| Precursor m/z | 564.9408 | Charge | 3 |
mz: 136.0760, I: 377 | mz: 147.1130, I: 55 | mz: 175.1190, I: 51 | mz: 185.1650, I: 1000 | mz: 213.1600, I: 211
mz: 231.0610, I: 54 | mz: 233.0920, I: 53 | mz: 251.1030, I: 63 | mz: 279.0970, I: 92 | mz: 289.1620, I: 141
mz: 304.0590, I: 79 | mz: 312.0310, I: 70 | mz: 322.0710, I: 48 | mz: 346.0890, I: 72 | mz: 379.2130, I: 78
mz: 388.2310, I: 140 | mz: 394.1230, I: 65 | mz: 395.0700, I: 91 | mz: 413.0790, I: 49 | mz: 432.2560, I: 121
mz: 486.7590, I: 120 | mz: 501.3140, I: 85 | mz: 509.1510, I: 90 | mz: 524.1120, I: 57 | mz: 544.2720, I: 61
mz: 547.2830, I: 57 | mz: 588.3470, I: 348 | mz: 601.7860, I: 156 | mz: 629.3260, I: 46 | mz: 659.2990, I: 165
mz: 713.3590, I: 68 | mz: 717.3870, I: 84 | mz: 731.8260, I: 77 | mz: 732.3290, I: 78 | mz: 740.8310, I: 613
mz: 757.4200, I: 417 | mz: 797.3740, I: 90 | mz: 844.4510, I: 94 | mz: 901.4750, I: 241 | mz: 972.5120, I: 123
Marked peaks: 147.1130: y1 +K, 432.2560: y3 +RE, 547.2830: y4 +D, 757.4200: y6 +PL, 379.2130: y6^2+, 844.4510: y7 +S, 901.4750: y8 +G, 972.5120: y9 +A, 486.7590: y9^2+, 544.2720: y10^2+ +D, 601.7860: y11^2+ +D, 659.2990: y12^2+ +D, 740.8310: y13^2+ +Y, 797.3740: y14^2+ +I, 213.1600: b2 +VI, 731.8260: y13-H2O^2+, 185.1650: a2, 231.0610: DD internal, 251.1030: YD-CO internal, 279.0970: YD internal, 346.0890: DDD internal, 394.1230: YDD internal, 509.1510: YDDD internal, 136.0760: immonium Y, 732.3290: y13-H2O^2+ 13C
Candidate: VIYDDDAGSPLDREK
How sure: 99%
Molecular formula: C72H113N19O28 | Calculated mass: 1691.8002 Da | Bonds covered: 12 of 14 | Protein's organism: Burkholderia thailandensis | Neutral mass: 1691.801 Da

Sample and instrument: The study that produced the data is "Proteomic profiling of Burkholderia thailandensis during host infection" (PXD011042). Species in the dataset: Homo sapiens and Burkholderia thailandensis. The study applies BONCAT labelling (azidonorleucine incorporated through an engineered methionyl-tRNA synthetase, then biotin click chemistry and streptavidin enrichment) to Burkholderia thailandensis. It profiles the bacterial proteome during infection of A549 human lung epithelial cells and compares it with bacterial monoculture in LB. Input lysates and enriched eluates were analysed, with three biological replicates per condition for the quantitative comparison. Peptides were generated by digestion with trypsin. The mass spectrometer was Q Exactive.